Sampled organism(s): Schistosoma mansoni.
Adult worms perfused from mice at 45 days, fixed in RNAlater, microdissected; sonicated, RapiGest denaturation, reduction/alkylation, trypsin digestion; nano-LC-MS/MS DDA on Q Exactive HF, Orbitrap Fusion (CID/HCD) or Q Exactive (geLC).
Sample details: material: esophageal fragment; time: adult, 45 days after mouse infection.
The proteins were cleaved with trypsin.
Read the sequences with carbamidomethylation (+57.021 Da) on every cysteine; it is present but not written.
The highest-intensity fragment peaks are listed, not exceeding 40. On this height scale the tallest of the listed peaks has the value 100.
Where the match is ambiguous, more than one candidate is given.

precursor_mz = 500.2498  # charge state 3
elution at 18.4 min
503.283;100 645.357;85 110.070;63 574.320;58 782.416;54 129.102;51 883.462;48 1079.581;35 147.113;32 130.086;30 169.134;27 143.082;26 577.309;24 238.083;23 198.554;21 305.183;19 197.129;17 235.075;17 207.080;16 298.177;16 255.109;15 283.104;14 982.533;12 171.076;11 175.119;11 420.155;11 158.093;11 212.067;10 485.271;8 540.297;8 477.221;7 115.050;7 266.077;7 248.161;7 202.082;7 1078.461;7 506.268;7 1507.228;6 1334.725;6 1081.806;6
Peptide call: M[+15.9949]SNAPVTHAAPTGTK - 0.99
Modified residues: oxidation on M1 | Calculated mass: 1497.7246 Da | Mass error: +2.0 ppm | Intensity explained: 84% | Cleavages seen: 11 of 14 | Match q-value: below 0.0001 | Order not fixed by the main ion series: M1-S2, N3-A4, P11-T12
Explained peaks: 110.070 [H immonium], 129.102 [y1-H2O], 130.086 [y1-NH3], 143.082 [int. AA], 147.113 [y1], 169.134 [int. PV-CO], 171.076 [b2-CH4SO], 197.129 [int. PV], 202.082 [int. SN], 207.080 [a2], 235.075 [b2], 248.161 [y2], 298.177 [int. PVT], 305.183 [y3], 420.155 [b4], 485.271 [y5-H2O], 503.283 [y5], 506.268 [int. PVTHA], 540.297 [y11 2+], 574.320 [y6], 577.309 [int. PVTHAA], 645.357 [y7], 782.416 [y8], 883.462 [y9], 982.533 [y10], 1079.581 [y11]